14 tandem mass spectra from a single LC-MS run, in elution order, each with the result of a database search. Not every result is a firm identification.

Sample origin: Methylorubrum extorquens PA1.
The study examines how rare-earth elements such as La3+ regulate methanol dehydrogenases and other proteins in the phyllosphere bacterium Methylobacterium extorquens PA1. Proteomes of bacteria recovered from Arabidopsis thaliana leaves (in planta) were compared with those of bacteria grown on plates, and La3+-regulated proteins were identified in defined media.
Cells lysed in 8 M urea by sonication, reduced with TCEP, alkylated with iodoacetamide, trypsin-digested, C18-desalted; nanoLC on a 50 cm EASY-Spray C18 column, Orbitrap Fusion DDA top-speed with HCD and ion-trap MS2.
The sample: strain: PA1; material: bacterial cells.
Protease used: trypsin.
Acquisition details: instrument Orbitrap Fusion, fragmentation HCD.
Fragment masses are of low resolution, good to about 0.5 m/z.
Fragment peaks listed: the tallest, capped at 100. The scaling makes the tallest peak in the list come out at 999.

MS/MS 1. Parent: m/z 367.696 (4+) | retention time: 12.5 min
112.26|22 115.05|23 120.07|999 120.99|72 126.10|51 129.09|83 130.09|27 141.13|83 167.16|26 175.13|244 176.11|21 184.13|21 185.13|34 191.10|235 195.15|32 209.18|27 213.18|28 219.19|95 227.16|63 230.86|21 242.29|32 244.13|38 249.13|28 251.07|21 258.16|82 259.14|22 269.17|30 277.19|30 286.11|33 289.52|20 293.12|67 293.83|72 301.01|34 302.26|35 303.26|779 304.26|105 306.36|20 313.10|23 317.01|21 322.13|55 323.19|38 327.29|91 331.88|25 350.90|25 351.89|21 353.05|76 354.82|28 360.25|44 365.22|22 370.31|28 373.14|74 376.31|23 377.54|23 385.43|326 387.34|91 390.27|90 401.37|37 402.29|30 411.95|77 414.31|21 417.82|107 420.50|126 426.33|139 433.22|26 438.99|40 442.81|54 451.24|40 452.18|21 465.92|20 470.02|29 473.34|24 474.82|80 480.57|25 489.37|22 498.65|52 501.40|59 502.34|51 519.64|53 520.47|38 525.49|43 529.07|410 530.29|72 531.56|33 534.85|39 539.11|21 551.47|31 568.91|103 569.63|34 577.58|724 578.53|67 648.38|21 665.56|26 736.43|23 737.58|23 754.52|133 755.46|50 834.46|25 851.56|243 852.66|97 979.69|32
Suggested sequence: no peptide assigned
Measured neutral mass: 1466.755 Da

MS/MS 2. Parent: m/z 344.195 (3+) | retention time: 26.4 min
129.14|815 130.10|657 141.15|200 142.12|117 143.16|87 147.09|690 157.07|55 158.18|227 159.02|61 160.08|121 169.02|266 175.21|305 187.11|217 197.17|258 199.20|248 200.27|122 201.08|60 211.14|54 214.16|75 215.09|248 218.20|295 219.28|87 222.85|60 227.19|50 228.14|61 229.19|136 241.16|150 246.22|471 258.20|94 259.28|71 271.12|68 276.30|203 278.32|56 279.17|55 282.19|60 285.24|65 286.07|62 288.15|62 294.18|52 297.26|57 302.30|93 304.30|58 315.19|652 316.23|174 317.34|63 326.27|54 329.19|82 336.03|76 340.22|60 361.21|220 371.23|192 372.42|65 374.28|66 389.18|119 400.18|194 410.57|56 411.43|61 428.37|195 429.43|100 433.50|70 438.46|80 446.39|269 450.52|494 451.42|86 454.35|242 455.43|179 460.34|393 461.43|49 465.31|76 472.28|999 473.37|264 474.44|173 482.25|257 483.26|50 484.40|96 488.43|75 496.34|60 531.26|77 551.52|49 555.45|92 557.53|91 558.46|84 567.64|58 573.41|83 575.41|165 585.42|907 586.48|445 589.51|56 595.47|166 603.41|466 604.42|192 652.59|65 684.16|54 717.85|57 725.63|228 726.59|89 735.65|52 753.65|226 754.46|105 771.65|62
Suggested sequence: MTRVDLPAK
Conf.: near certain
Modifications: none | Intensity explained: 27% | Backbone bonds with an ion: 6 of 8 | Measured neutral mass: 1029.563 Da
Annotation: {"129.14": "y1-H2O", "147.09": "y1", "215.09": "b2-H2O or y4^2+", "218.20": "y2", "302.30": "b5^2+", "315.19": "y3", "361.21": "a3", "371.23": "b3-H2O", "372.42": "b3-H2O 13C", "389.18": "b3", "428.37": "y4", "450.52": "y8^2+", "603.41": "b5", "604.42": "b5 13C"}

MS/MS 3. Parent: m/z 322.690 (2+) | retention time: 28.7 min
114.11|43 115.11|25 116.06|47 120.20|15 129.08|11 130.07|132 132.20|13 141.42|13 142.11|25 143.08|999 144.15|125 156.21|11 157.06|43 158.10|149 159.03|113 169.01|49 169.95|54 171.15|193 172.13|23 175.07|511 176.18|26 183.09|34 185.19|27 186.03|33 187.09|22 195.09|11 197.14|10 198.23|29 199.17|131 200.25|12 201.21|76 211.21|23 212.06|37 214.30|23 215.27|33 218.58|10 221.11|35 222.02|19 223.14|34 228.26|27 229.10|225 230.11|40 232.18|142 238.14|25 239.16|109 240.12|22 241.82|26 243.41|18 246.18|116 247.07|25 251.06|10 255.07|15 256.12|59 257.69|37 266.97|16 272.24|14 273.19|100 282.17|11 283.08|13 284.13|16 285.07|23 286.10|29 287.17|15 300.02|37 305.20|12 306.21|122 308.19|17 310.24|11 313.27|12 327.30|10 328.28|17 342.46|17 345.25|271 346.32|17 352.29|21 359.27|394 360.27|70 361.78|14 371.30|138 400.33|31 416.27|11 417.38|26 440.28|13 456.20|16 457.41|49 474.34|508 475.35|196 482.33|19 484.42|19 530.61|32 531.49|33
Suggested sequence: GLGAQAK
Conf.: long shot
Measured neutral mass: 643.365 Da
Annotation: {"130.07": "y1-NH3", "143.08": "a2", "171.15": "b2", "228.26": "b3", "474.34": "y5", "475.35": "y5 13C"}

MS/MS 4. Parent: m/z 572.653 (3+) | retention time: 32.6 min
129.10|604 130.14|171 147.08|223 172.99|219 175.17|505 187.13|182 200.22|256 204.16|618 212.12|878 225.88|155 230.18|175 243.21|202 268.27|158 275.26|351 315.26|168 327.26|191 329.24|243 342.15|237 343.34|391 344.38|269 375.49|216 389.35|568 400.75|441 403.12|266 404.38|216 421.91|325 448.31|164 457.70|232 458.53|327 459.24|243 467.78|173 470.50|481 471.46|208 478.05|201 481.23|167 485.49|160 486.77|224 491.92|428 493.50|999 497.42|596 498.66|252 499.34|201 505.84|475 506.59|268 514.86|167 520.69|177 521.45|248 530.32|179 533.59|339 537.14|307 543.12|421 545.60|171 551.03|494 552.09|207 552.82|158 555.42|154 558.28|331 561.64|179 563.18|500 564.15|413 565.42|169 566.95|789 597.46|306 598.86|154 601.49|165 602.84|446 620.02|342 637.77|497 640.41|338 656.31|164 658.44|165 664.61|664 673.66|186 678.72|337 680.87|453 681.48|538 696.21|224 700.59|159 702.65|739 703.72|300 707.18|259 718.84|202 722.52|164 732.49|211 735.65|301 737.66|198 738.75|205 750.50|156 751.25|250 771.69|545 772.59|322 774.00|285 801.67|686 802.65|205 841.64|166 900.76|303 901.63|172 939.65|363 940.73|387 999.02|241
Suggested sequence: no reliable match
Measured neutral mass: 1714.937 Da

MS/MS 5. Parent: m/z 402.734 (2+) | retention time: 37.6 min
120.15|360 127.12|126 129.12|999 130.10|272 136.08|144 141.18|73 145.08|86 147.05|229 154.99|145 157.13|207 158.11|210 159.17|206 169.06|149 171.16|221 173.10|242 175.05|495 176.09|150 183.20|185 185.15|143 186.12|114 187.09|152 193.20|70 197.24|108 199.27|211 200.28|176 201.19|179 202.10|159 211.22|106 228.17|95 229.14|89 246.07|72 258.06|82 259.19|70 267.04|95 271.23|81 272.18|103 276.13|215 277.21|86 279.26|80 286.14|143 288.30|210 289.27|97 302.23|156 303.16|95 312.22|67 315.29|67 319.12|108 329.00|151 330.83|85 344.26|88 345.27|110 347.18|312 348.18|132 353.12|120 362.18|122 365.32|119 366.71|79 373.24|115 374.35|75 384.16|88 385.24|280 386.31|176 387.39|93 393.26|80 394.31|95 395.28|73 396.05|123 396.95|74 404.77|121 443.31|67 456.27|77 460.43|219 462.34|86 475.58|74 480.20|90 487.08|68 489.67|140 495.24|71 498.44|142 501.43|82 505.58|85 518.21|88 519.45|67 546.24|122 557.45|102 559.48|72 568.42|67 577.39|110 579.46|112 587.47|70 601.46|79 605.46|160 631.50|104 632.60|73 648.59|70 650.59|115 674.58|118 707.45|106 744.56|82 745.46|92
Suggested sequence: unknown
Measured neutral mass: 803.453 Da

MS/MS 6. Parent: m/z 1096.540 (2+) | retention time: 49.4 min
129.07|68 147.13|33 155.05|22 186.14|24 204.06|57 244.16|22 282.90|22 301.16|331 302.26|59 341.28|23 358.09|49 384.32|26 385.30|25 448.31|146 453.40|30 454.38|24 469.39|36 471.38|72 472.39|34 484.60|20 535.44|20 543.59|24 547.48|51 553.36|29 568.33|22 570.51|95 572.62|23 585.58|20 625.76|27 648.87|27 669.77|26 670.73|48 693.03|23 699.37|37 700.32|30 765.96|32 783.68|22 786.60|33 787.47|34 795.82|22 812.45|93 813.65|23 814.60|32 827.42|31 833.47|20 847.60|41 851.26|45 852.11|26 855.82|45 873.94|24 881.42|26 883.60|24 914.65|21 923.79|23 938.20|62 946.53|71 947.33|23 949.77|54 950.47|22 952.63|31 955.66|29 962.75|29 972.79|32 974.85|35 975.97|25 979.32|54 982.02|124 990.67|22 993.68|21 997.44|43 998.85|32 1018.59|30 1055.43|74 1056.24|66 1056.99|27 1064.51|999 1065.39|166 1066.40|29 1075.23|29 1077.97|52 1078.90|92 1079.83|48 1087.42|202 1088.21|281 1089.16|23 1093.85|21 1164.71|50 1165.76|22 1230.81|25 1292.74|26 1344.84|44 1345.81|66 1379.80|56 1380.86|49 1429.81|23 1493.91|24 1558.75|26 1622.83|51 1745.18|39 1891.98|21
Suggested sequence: unidentified
Measured neutral mass: 2191.065 Da

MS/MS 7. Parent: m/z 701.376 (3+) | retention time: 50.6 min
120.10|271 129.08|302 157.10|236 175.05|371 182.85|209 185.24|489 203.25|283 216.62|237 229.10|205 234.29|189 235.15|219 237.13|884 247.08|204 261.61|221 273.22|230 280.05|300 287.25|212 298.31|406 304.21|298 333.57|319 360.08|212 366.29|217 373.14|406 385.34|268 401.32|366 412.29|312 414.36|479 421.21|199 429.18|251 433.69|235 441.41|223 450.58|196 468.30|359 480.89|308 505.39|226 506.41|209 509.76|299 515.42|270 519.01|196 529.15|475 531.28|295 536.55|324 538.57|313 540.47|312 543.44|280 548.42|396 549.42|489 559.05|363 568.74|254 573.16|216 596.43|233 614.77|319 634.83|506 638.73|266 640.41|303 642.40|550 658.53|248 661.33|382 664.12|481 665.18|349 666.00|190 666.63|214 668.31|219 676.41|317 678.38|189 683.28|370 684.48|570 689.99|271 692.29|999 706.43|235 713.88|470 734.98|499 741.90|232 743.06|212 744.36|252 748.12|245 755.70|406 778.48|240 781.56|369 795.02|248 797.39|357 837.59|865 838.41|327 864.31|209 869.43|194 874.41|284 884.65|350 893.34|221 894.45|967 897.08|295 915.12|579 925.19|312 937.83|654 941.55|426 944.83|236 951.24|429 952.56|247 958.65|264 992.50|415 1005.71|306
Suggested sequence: none found
Measured neutral mass: 2101.106 Da

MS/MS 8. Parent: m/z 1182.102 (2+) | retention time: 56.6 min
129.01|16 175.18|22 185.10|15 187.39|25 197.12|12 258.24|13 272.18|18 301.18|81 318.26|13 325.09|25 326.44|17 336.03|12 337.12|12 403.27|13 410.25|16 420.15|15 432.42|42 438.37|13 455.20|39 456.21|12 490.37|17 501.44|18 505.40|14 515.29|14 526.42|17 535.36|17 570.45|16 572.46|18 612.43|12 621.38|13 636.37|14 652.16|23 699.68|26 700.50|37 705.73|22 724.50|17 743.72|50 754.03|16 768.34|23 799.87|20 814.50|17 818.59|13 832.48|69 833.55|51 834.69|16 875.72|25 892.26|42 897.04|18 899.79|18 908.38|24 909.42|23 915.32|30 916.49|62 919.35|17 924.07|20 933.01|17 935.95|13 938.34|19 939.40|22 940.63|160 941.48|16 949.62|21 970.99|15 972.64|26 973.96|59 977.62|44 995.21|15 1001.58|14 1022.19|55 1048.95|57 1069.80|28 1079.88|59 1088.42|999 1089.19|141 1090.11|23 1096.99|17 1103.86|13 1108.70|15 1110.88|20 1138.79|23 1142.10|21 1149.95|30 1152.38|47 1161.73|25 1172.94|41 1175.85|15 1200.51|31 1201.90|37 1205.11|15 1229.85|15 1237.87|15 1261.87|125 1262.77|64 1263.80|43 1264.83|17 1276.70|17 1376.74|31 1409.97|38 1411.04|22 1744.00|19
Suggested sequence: no confident match
Measured neutral mass: 2362.189 Da

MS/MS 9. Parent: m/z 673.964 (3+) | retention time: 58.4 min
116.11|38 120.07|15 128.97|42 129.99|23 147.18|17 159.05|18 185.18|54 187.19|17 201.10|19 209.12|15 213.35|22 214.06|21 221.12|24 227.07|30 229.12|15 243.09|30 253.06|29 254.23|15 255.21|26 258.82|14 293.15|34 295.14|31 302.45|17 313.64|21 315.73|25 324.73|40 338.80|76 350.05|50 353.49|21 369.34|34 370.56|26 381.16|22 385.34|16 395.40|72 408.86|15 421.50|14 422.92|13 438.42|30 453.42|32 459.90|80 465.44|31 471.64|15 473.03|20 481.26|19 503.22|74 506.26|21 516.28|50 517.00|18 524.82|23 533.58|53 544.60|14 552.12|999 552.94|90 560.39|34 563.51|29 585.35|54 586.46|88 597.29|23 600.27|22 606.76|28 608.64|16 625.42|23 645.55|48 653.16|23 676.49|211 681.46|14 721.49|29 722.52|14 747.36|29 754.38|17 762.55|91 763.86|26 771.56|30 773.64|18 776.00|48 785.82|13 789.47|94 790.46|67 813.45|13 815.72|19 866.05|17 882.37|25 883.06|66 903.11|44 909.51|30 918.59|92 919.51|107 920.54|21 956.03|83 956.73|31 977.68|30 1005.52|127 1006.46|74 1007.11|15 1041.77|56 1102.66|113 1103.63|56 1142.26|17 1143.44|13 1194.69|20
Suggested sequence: not identified
Measured neutral mass: 2018.870 Da

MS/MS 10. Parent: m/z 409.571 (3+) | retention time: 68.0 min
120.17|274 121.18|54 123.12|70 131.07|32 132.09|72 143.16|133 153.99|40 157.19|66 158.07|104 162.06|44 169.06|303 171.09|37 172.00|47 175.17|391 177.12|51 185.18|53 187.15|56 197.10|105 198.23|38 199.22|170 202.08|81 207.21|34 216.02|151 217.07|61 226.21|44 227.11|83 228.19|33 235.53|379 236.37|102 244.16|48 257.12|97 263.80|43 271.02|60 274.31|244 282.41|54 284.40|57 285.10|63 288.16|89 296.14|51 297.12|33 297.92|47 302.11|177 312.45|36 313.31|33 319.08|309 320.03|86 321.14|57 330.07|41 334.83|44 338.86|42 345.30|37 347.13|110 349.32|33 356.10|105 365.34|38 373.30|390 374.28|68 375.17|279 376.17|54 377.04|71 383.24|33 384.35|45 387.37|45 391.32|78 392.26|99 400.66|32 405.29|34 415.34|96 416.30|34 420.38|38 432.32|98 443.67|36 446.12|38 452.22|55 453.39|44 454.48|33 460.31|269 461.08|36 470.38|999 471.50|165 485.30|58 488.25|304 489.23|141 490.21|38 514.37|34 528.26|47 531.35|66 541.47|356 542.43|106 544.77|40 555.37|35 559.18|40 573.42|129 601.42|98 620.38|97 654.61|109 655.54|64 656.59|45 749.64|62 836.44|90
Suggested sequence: unassigned
Measured neutral mass: 1225.691 Da

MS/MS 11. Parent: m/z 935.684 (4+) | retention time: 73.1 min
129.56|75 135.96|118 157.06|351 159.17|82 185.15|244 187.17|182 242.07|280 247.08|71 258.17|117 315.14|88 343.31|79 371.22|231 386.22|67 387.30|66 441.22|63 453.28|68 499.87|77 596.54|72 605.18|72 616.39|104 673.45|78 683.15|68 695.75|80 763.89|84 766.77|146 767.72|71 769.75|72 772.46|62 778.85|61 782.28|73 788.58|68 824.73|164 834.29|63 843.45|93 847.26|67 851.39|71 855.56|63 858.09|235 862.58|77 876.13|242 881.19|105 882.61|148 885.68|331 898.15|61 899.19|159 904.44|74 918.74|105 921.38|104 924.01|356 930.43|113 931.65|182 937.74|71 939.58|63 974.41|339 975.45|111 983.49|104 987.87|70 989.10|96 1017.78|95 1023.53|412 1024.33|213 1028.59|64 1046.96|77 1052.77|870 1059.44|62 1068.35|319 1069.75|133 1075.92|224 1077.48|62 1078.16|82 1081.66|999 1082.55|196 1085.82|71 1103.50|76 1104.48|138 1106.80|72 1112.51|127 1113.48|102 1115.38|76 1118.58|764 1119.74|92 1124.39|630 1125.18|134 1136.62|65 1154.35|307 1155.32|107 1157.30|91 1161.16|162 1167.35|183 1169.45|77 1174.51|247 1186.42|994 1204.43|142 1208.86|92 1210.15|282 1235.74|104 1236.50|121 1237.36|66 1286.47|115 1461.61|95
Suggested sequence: IAGEQSSFDYATYTAC[+57.0215]EPC[+57.0215]KDHPETPPLWQIK
Conf.: likely
Measured neutral mass: 3738.707 Da
Annotation: {"135.96": "imm Y", "157.06": "a2", "159.17": "imm W", "185.15": "b2", "242.07": "b3", "371.22": "b4", "858.09": "y21^3+", "974.41": "y24^3+", "1023.53": "y25^3+", "1068.35": "y17^2+", "1081.66": "y27^3+ or b10-NH3", "1103.50": "y18^2+", "1118.58": "b29^3+", "1154.35": "y19^2+", "1161.16": "b30^3+ or y29-H2O^3+", "1169.45": "b11", "1208.86": "y10", "1235.74": "y20^2+", "1286.47": "y21^2+"}

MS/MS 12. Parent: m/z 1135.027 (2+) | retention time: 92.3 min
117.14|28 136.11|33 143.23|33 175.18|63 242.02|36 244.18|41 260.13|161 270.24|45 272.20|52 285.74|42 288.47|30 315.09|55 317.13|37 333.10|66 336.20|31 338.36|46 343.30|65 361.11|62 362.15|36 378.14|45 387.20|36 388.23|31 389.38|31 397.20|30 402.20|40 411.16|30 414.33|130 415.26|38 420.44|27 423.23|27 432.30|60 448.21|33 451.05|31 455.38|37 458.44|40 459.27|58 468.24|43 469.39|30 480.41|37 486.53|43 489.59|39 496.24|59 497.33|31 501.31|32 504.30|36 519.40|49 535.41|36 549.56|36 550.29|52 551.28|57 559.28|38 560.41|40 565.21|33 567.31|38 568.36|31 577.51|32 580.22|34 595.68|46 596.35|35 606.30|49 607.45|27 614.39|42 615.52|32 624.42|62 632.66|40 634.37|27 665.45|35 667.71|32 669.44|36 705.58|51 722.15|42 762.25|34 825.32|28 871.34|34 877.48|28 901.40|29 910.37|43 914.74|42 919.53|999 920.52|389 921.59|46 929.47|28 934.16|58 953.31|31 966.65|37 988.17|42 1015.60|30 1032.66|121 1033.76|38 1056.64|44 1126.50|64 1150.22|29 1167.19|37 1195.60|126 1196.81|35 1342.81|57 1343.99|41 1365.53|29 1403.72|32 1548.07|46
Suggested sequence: VC[+57.0215]TAYGAGFFYIPGTDTC[+57.0215]LR
Conf.: near certain
Modifications: carbamidomethylation on C2 and carbamidomethylation on C18 | Intensity explained: 44% | Backbone bonds with an ion: 8 of 19 | Measured neutral mass: 2268.039 Da
Annotation: {"136.11": "imm Y", "175.18": "y1", "260.13": "b2", "270.24": "y2-H2O", "343.30": "b3-H2O", "414.33": "b4-H2O", "432.30": "b4", "448.21": "y3", "567.31": "a5", "624.42": "a6", "634.37": "b6-H2O", "919.53": "y8", "920.52": "y8 13C", "1015.60": "y9-NH3", "1032.66": "y9", "1033.76": "y9 13C", "1195.60": "y10", "1342.81": "y11", "1343.99": "y11 13C"}

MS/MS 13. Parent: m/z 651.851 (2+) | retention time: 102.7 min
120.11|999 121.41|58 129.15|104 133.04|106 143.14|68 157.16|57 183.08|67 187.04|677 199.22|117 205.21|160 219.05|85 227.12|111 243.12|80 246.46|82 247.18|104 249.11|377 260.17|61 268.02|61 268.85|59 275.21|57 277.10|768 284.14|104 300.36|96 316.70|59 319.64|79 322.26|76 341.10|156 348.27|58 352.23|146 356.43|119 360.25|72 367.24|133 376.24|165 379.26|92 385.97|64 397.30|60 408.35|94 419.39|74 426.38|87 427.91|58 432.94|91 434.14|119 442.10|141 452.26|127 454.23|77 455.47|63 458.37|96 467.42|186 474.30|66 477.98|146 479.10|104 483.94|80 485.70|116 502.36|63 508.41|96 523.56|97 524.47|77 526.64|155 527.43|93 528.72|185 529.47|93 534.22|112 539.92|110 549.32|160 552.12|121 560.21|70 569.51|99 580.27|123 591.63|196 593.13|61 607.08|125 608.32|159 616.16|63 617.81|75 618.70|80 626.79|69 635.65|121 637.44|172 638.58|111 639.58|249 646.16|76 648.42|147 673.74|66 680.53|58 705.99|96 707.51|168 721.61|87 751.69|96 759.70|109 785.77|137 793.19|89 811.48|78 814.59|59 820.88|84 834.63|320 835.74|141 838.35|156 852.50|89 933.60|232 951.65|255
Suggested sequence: ILGPGEIATVFEG
Conf.: very likely
Modifications: none | Intensity explained: 23% | Backbone bonds with an ion: 7 of 12 | Measured neutral mass: 1301.687 Da
Annotation: {"120.11": "imm F", "199.22": "a2", "205.21": "y2", "227.12": "b2", "284.14": "b3", "352.23": "y3", "549.32": "b6-H2O", "680.53": "b7", "751.69": "b8", "834.63": "b9-H2O", "835.74": "b9-H2O 13C", "852.50": "b9", "933.60": "b10-H2O", "951.65": "b10"}

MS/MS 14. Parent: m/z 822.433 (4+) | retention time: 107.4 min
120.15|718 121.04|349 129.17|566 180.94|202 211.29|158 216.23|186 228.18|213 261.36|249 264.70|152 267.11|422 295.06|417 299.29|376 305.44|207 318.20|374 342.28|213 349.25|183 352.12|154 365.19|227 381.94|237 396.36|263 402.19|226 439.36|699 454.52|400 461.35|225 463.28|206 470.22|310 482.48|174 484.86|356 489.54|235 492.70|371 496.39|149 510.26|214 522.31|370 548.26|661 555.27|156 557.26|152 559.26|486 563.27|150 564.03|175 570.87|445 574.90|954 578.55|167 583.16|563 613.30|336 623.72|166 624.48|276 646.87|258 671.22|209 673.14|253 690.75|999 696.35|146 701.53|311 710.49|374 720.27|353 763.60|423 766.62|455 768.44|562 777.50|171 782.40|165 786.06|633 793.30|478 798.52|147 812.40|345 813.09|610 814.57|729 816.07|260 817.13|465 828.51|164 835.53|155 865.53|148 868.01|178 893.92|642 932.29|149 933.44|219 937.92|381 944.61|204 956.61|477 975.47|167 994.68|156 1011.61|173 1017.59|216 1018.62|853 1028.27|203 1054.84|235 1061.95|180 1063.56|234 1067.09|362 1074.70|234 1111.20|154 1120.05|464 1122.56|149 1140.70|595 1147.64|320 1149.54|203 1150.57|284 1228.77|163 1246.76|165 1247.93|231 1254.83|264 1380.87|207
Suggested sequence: unidentified
Measured neutral mass: 3285.703 Da